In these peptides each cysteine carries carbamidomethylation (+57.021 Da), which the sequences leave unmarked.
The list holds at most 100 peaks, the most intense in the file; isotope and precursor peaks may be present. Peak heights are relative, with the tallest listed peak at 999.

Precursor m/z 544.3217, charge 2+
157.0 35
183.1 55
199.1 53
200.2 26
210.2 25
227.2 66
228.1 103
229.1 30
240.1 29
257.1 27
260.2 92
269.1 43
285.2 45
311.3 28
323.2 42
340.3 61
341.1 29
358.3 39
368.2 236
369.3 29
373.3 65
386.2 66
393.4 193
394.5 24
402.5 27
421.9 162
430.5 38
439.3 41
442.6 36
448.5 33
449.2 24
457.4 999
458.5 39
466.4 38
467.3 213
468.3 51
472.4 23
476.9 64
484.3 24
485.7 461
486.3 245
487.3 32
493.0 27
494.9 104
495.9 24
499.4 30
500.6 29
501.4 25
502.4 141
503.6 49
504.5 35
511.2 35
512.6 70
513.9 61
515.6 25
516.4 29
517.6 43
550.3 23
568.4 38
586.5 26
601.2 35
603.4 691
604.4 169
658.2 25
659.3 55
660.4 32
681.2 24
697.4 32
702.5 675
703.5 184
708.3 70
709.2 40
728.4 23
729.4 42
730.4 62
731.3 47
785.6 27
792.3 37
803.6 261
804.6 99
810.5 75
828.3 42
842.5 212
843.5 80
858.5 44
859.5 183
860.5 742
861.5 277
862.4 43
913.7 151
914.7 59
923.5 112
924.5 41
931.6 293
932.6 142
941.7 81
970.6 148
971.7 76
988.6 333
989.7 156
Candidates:
1) VGAGTVTEIIK | 0.99
Modifications: none | Calculated monoisotopic mass: 1086.6285 Da | Mass error: +0.3 ppm | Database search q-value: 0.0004 | Protein match: Elongation factor Tu (tuf, Q600B6) | Position in protein: 392-402 | Species: Mesomycoplasma hyopneumoniae | Measured neutral mass: 1086.629 Da | Specificity: one end was not made by the enzyme | Order taken from the database: none
Fragment annotation: 210.2 b3-H2O | 228.1 b3 | 260.2 y2 | 285.2 b4 | 368.2 b5-H2O | 369.3 b5-H2O isotope | 373.3 y3 | 386.2 b5 | 393.4 y7-H2O++ | 421.9 y8-H2O++ | 457.4 y9-H2O++ | 467.3 b6-H2O | 468.3 b6-H2O isotope | 484.3 y4-H2O | 494.9 y10++ | 502.4 y4 | 503.6 y4 isotope | 568.4 b7-H2O | 603.4 y5 | 604.4 y5 isotope | 697.4 b8-H2O | 702.5 y6 | 703.5 y6 isotope | 803.6 y7 | 804.6 y7 isotope | 810.5 b9-H2O | 842.5 y8-H2O | 860.5 y8 | 861.5 y8 isotope | 923.5 b10-H2O | 924.5 b10-H2O isotope | 931.6 y9 | 932.6 y9 isotope | 941.7 b10 | 970.6 y10-H2O | 988.6 y10 | 989.7 y10 isotope

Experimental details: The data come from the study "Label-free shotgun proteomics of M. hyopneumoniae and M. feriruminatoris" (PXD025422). The study's record names Mesomycoplasma hyopneumoniae 232 and Mycoplasma feriruminatoris. The sample: strain: 232; material: cells; medium: Hayflick medium without glucose with 0.5% sodium pyruvate; time: 48 h growth. The sample was digested using trypsin. Setup: LTQ Orbitrap Velos, CID. Fragment masses are of low resolution, good to about 0.5 m/z.